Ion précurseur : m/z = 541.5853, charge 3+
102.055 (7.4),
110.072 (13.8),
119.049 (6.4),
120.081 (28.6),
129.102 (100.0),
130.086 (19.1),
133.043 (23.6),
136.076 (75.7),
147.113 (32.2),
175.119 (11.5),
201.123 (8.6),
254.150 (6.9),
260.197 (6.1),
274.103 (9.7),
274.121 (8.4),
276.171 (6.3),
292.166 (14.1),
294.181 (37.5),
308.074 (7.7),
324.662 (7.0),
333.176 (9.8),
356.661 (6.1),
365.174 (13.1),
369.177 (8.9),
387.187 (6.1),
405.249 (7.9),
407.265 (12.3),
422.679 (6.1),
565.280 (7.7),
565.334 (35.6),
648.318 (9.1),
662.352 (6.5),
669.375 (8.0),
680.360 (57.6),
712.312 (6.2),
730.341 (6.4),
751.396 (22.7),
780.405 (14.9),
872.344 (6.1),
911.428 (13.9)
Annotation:
mz,ion
147.113,y1
294.181,y2
407.265,y3
565.334,y5
680.360,y6
751.396,y7
911.428,y8
730.341,y12^2+
292.166,b2
405.249,b3
565.280,b4
712.312,b5
356.661,b5^2+
872.344,b6
129.102,y1-H2O
130.086,y1-NH3
276.171,y2-H2O
662.352,y6-H2O
648.318,b5-CH4SO
274.103,int(DGT)
274.121,int(LC(+57.02))
308.074,int(C(+57.02)M(+15.99))
387.187,int(DGTL)
120.081,immonium F
133.043,immonium C(cam)
136.076,immonium Y
Matches: {"YKLC(+57.02)M(+15.99)C(+57.02)ADGTLFK": 0.99}
Elemental formula: C70H111N17O21S3 | Mass error: +2.3 ppm | Matched intensity: 82% | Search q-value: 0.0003

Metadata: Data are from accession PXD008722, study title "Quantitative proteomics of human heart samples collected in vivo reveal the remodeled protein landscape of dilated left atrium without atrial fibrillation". Origin (species): Homo sapiens. Sample conditions: material: right atrium biopsy; clinical group: mitral valve regurgitation; fraction: 10. The enzyme used for digestion was trypsin. Instrument = Q Exactive; fragmentation = HCD.